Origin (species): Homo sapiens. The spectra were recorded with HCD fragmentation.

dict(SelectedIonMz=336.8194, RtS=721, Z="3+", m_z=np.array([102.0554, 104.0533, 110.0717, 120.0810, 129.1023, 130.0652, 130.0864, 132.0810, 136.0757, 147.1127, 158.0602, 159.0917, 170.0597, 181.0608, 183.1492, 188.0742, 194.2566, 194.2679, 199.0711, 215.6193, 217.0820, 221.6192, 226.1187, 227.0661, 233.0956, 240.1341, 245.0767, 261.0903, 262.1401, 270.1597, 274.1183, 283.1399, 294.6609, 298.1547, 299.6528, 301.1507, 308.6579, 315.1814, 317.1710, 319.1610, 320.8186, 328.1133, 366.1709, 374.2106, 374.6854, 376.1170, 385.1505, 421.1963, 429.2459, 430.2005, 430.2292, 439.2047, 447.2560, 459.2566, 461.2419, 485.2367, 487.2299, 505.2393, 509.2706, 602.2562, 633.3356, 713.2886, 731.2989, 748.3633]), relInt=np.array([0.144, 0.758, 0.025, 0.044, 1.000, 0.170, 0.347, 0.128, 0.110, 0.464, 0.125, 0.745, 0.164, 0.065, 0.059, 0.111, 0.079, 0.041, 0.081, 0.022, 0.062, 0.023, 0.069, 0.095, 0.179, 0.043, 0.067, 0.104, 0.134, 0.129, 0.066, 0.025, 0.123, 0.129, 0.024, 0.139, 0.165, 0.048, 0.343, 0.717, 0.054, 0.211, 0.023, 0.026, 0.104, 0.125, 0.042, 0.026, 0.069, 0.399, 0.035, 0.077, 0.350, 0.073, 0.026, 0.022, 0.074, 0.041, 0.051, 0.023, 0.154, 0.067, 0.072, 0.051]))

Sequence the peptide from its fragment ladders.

For precursor m/z 336.8194 and charge 3+: neutral mass 1007.436 Da.

y ions: C-terminus first, starting mass water plus a proton (19.018):
y1 147.1127: +128.0949 = K
y2 262.1401: +115.0274 = D
y3 319.1610: +57.0209 = G
y4 447.2560: +128.0950 = K
y5 633.3356: +186.0796 = W
y6 748.3633: +115.0277 = D
MH+ exceeds the last y ion by 260.08, corresponding to a gap (could be E + M, in either order)

Series: b; read from: N-terminus; start: a proton (1.007):
b2 261.0903: +260.0830 = a gap (could be E + M, in either order)
b3 376.1170: +115.0267 = D

Putting the steps together: {260.0830}DWKGDK. This is not a full sequence.

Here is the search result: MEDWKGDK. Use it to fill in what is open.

260.0830 = ME (calculated 260.083)
The peptide's calculated mass is 1007.438 Da.

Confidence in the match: 0.99
Fragment matches:
- imm E, 102.0554
- imm M, 104.0533
- y1-H2O, 129.1023
- y1-NH3, 130.0864
- y1, 147.1127
- imm W, 159.0917
- y4-NH3(2+), 215.6193
- internal-ED-CO, 217.0820
- internal-ED-H2O, 227.0661
- a2, 233.0956
- internal-ED, 245.0767
- b2, 261.0903
- y2, 262.1401
- y3-H2O, 301.1507
- y5-NH3(2+), 308.6579
- internal-WK, 315.1814
- y5(2+), 317.1710
- y3, 319.1610
- y6-NH3(2+), 366.1709
- y6(2+), 374.6854
- b3, 376.1170
- y4-H2O, 429.2459
- y7-H2O(2+), 430.2005
- y4-NH3, 430.2292
- y7(2+), 439.2047
- y4, 447.2560
- internal-DWKG, 487.2299
- y5, 633.3356
- y6, 748.3633